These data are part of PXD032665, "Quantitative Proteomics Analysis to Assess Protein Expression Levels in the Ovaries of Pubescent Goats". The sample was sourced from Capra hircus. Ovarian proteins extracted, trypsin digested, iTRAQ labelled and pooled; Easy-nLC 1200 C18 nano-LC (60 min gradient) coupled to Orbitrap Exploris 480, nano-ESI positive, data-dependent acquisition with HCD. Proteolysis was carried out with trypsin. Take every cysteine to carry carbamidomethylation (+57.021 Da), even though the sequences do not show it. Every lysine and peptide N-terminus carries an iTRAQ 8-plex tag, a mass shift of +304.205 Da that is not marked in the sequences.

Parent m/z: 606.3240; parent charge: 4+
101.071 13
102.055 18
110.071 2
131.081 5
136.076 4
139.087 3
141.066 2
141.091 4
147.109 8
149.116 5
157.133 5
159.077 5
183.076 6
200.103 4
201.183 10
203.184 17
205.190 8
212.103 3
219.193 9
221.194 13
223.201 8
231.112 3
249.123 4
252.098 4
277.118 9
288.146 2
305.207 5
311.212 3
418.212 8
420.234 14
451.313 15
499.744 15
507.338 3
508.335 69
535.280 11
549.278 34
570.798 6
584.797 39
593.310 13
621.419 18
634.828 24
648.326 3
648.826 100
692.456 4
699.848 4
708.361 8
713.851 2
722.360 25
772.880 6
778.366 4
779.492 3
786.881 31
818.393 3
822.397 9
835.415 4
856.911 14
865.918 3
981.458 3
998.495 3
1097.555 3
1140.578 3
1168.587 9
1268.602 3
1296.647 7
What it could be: {"DSGRDYVAQFEASALGK": "99%"}
Modified residues: only the fixed ones | Molecular formula: C92[13C]14H168N28[15N]2O34 | Calculated mass: 2421.2750 Da | Bond coverage: 13 of 16 | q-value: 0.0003
Ion assignments:
101.071 13 imm(Q)
102.055 18 imm(E)
110.071 2 unassigned
131.081 5 int(AS-CO)
136.076 4 imm(Y)
139.087 3 unassigned
141.066 2 int(AS-H2O)
141.091 4 unassigned
147.109 8 unassigned
149.116 5 unassigned
157.133 5 unassigned
159.077 5 int(AS)
183.076 6 unassigned
200.103 4 int(AQ)
201.183 10 unassigned
203.184 17 unassigned
205.190 8 unassigned
212.103 3 unassigned
219.193 9 unassigned
221.194 13 unassigned
223.201 8 unassigned
231.112 3 unassigned
249.123 4 int(FE-CO)
252.098 4 unassigned
277.118 9 int(FE)
288.146 2 unassigned
305.207 5 unassigned
311.212 3 y3++
418.212 8 b5++
420.234 14 b1
451.313 15 y1
499.744 15 b6++
507.338 3 unassigned
508.335 69 y2
535.280 11 unassigned
549.278 34 b7++
570.798 6 unassigned
584.797 39 b8++
593.310 13 unassigned
621.419 18 y3
634.828 24 unassigned
648.326 3 unassigned
648.826 100 b9++
692.456 4 y4
699.848 4 unassigned
708.361 8 unassigned
713.851 2 b10-NH3++
722.360 25 b10++
772.880 6 unassigned
778.366 4 b11-NH3++
779.492 3 y5
786.881 31 b11++
818.393 3 b5-NH3
822.397 9 b12++
835.415 4 b5
856.911 14 b13-H2O++
865.918 3 b13++
981.458 3 b6-NH3
998.495 3 b6
1097.555 3 b7
1140.578 3 unassigned
1168.587 9 b8
1268.602 3 unassigned
1296.647 7 b9